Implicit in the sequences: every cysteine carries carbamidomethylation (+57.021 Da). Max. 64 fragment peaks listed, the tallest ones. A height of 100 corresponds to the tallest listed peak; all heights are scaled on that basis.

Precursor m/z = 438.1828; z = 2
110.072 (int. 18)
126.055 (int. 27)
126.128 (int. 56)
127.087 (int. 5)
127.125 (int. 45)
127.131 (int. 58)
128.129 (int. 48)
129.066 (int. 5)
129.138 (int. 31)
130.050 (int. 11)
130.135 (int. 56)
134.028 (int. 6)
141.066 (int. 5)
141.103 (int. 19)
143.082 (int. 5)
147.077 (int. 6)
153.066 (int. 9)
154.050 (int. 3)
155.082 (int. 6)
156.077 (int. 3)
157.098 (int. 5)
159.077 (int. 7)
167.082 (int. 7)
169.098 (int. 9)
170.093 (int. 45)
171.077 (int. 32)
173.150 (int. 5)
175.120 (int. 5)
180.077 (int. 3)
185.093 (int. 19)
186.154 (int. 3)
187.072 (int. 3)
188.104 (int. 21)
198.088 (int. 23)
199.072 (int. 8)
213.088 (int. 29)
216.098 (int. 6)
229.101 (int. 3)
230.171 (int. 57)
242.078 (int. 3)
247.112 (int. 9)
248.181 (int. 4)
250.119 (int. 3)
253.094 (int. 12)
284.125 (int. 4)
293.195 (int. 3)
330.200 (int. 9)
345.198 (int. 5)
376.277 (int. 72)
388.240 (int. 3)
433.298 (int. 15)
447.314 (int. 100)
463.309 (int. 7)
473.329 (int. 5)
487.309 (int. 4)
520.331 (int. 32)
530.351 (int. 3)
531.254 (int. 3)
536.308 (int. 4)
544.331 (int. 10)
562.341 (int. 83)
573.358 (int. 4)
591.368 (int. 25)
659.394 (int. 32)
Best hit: no peptide assigned
Neutral mass: 874.351 Da

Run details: Organism(s): Mus musculus. The sample: strain: C57BL/6J; material: pancreatic islets.